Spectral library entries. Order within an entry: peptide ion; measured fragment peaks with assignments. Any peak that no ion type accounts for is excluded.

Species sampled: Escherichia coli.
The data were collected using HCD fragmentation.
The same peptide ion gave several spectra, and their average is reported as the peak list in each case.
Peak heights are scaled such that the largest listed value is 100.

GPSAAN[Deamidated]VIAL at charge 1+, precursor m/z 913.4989
70.066 ... 100 (P immonium)
72.081 ... 30 (V immonium)
86.097 ... 64 (L/I immonium)
127.087 ... 11 (a(2)+)
155.081 ... 16 (b(2)+)
159.078 ... 8 (int SA)
185.092 ... 9 (int PS)
185.128 ... 11 (y(2)-H2O+)
187.107 ... 12 (int N[Deamidated]V-CO)
215.102 ... 14 (int N[Deamidated]V)
242.113 ... 14 (b(3)+)
286.140 ... 11 (int AN[Deamidated]V)
313.150 ... 12 (b(4)+)
316.220 ... 10 (y(3)+)
327.165 ... 11 (int PSAA)
366.178 ... 30 (b(5)-H2O+)
384.187 ... 24 (b(5)+)
481.203 ... 32 (b(6)-H2O+)
499.217 ... 9 (b(6)+)
580.273 ... 14 (b(7)-H2O+)
598.281 ... 22 (b(7)+)
711.371 ... 12 (b(8)+)
Match probability: 99%

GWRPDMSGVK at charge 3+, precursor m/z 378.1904
104.053 ... 34 (M immonium)
112.087 ... 15 (R-NH3 immonium)
129.102 ... 73 (y(1)-H2O+)
130.086 ... 74 (y(1)-NH3+)
147.113 ... 100 (y(1)+)
159.092 ... 21 (W immonium)
213.087 ... 12 (int PD)
216.113 ... 47 (a(2)+)
244.109 ... 18 (b(2)+)
246.181 ... 17 (y(2)+)
303.203 ... 23 (y(3)+)
343.188 ... 6 (int WR)
369.189 ... 36 (int RPD)
372.218 ... 6 (a(3)+)
390.235 ... 42 (y(4)+)
400.210 ... 23 (b(3)+)
445.232 ... 23 (y(8)++)
521.276 ... 10 (y(5)+)
555.267 ... 14 (int WRPD)
612.290 ... 66 (b(5)+)
636.304 ... 8 (y(6)+)
733.356 ... 6 (y(7)+)
830.362 ... 10 (b(7)+)
Match probability: 99%

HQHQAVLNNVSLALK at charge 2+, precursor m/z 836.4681
129.103 ... 35 (y(1)-H2O+)
130.087 ... 9 (y(1)-NH3+)
147.114 ... 24 (y(1)+)
248.116 ... 17 (b(2)-H2O+)
249.100 ... 42 (b(2)-NH3+)
260.199 ... 24 (y(2)+)
266.127 ... 100 (b(2)+)
331.236 ... 24 (y(3)+)
385.176 ... 32 (b(3)-H2O+)
403.187 ... 9 (b(3)+)
444.321 ... 11 (y(4)+)
521.766 ... 25 (b(9)++)
531.250 ... 13 (b(4)+)
531.353 ... 19 (y(5)+)
571.301 ... 25 (b(10)++)
602.284 ... 14 (b(5)+)
605.812 ... 37 (b(11)-H2O++)
614.817 ... 25 (b(11)++)
662.353 ... 26 (b(12)-H2O++)
671.359 ... 13 (b(12)++)
701.354 ... 19 (b(6)+)
703.914 ... 30 (y(13)++)
706.878 ... 31 (b(13)++)
758.937 ... 14 (y(14)-H2O++)
759.435 ... 17 (y(14)-NH3++)
786.433 ... 12 (a(7)+)
814.437 ... 13 (b(7)+)
827.965 ... 24 (precursor-NH3++)
858.508 ... 15 (y(8)+)
971.595 ... 24 (y(9)+)
1070.667 ... 16 (y(10)+)
1141.703 ... 32 (y(11)+)
1269.761 ... 24 (y(12)+)
1406.822 ... 61 (y(13)+)
1412.752 ... 10 (b(13)+)
Match probability: 99%

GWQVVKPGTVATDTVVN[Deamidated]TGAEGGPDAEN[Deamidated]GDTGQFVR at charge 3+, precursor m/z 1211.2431
270.108 ... 8 (int GPD)
274.187 ... 19 (y(2)+)
284.124 ... 5 (int PDA)
327.203 ... 8 (int QVV)
372.166 ... 83 (b(3)+)
421.255 ... 31 (y(3)+)
443.239 ... 6 (a(4)+)
471.235 ... 84 (b(4)+)
542.308 ... 12 (a(5)+)
570.303 ... 61 (b(5)+)
606.336 ... 26 (y(5)+)
707.384 ... 72 (y(6)+)
770.408 ... 10 (b(15)++)
822.409 ... 14 (y(7)+)
879.431 ... 100 (y(8)+)
994.459 ... 100 (y(9)+)
1052.585 ... 22 (b(10)+)
1194.541 ... 50 (y(11)+)
1309.567 ... 8 (y(12)+)
1339.700 ... 15 (b(13)+)
1406.619 ... 55 (y(13)+)
1440.747 ... 12 (b(14)+)
1441.743 ... 13 (b(14)+ iso1)
1463.638 ... 37 (y(14)+)
1520.661 ... 84 (y(15)+)
1539.819 ... 31 (b(15)+)
1638.886 ... 38 (b(16)+)
1649.711 ... 31 (y(16)+)
1720.748 ... 14 (y(17)+)
1753.920 ... 13 (b(17)+)
1777.762 ... 42 (y(18)+)
1878.810 ... 17 (y(19)+)
1976.824 ... 10 (y(20)-NH3+)
1993.846 ... 45 (y(20)+)
2092.914 ... 29 (y(21)+)
Match probability: 99%